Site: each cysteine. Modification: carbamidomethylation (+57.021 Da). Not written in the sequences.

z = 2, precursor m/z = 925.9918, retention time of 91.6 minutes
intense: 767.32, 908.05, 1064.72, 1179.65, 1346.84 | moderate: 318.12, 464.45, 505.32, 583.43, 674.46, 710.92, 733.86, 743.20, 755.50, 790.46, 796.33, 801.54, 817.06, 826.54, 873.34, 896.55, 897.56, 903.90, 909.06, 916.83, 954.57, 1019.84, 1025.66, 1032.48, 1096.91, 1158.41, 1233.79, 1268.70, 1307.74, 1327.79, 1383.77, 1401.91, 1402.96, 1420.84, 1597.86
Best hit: AFVILQDHTAGDDTLVK(+8.01)
Assignment confidence: firm
Mods: a heavy SILAC label on K17
Species: Staphylococcus aureus
Precursor neutral mass: 1849.969 Da
Order taken from the database: A1-F2, G11-D12, T14-L15, V16-K17
Fragment ions: {"y9++": 464.45, "y5+": 583.43, "y13++": 710.92, "y7+": 755.50, "y14++": 767.32, "y15++": 817.06, "y8+": 826.54, "a8+": 896.55, "b9+": 1025.66, "y10+": 1064.72, "y11+": 1179.65, "b12+": 1268.70, "y12+": 1307.74, "b13+": 1383.77, "y13+": 1420.84, "b15+": 1597.86}

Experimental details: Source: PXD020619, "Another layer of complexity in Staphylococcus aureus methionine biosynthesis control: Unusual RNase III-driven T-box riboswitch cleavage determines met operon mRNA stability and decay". Species: Staphylococcus aureus subsp. aureus str. Newman. Cleaved with trypsin. The data were collected using CID fragmentation. Fragment masses are of low resolution, good to about 0.5 m/z.